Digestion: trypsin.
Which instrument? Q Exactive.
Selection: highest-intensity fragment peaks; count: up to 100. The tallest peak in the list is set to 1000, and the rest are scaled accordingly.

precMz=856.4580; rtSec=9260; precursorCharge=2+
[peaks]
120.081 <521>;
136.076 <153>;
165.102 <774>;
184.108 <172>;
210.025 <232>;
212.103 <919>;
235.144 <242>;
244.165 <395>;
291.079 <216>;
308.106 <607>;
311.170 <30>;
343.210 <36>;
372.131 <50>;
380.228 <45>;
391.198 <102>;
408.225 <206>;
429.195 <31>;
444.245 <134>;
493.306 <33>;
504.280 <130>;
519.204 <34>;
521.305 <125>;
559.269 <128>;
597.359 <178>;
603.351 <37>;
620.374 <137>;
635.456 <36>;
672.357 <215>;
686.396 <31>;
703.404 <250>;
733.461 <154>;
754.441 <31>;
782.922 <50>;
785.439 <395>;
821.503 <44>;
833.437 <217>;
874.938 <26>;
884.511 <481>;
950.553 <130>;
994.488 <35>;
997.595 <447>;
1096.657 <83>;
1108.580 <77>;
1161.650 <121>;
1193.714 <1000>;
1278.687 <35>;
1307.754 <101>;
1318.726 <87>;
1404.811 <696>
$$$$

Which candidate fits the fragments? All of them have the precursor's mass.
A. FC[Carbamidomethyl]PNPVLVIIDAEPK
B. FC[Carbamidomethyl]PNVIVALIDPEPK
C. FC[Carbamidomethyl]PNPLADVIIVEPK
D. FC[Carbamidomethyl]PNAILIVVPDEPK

A, peptide FC[Carbamidomethyl]PNPVLVIIDAEPK.

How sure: confident, 99%
What each peak is: 120.081 (Imm-F), 184.108 (int. PN-CO), 212.103 (int. PN), 244.165 (y2), 308.106 (b2), 311.170 (int. NPV), 372.131 (int. C[Carbamidomethyl]PN), 408.225 (int. PNPV), 429.195 (int. IDAE), 444.245 (y4), 519.204 (b4), 521.305 (int. PNPVL), 559.269 (y5), 597.359 (y11++), 620.374 (int. PNPVLV), 672.357 (y6), 782.922 (y14++), 785.439 (y7), 884.511 (y8), 997.595 (y9), 1096.657 (y10), 1193.714 (y11), 1307.754 (y12), 1404.811 (y13)